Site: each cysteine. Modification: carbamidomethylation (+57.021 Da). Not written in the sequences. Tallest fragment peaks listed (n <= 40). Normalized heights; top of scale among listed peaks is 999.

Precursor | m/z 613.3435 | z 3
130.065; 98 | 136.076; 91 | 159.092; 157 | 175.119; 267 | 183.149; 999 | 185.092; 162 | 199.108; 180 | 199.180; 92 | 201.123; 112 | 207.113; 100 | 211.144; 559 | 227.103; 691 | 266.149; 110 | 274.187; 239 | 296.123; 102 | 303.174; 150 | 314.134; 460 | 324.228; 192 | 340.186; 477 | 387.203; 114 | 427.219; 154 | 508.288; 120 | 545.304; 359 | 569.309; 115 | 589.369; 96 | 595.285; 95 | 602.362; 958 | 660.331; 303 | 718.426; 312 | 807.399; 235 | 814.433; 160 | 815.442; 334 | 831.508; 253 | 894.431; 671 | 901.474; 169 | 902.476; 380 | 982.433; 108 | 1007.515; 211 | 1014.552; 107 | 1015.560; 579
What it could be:
* NKPPAPLLISFDAAEVR: secure
Mods: none
Formula: C84H136N22O24
Mass error: -0.6 ppm
Matched intensity: 32%
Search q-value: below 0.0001
Protein match: Glutamyl-tRNA(Gln) amidotransferase subunit A (KK1_029864, A0A151S121)
Position in protein: 161-177
Taxon: Cajanus cajan
Matched peaks:
ion	m/z
y1	175.119
y2	274.187
y5	545.304
y6	660.331
y7	807.399
y8	894.431
y9	1007.515
b5	508.288
b6++	303.174
b7	718.426
b8	831.508
internal PPA	266.149
internal PLL	324.228
internal PPAPLL	589.369

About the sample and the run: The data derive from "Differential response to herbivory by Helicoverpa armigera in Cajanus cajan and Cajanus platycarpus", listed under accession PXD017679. Material from Cajanus cajan was analysed. The sample: material: leaf. The sample was digested using trypsin. Data were collected on Q Exactive HF.